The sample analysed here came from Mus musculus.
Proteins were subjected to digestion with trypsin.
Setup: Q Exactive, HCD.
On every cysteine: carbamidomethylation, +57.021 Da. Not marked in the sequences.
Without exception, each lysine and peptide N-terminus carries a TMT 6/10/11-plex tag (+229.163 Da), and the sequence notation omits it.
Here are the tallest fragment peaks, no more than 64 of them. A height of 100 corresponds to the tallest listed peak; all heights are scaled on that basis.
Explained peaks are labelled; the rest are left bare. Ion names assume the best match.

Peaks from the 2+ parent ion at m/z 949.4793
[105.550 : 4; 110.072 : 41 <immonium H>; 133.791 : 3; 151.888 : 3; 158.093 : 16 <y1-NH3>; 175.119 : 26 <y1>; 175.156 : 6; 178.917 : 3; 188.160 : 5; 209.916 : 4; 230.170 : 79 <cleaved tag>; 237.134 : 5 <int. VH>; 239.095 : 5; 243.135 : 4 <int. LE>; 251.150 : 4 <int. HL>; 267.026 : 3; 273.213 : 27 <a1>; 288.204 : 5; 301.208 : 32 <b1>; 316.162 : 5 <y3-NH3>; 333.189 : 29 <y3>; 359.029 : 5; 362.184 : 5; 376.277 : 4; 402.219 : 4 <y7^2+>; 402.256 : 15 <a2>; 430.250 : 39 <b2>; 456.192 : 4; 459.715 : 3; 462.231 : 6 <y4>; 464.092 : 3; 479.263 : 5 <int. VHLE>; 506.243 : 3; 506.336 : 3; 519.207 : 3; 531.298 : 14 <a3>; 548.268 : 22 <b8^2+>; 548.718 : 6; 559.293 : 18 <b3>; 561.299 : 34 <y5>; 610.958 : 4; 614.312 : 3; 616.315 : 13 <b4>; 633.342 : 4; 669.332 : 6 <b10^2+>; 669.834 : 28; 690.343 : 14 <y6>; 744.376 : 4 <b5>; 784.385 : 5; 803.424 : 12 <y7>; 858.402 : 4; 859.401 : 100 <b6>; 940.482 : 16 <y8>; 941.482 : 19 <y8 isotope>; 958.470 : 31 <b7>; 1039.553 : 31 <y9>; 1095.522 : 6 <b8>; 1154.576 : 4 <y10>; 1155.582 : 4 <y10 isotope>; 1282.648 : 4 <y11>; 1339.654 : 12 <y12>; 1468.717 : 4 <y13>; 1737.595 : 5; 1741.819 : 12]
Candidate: AEEGQDVHLEVETGR (0.99)
Mods: only the fixed ones
Precursor error: +3.2 ppm
Share of listed intensity explained: 83%
Bonds covered: 13 of 14
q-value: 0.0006
Protein: Obscurin-like protein 1 (Obsl1, D3YYU8)
Position in protein: 1368-1382
Neutral mass: 1896.944 Da
Order not shown by the fragments: T13-G14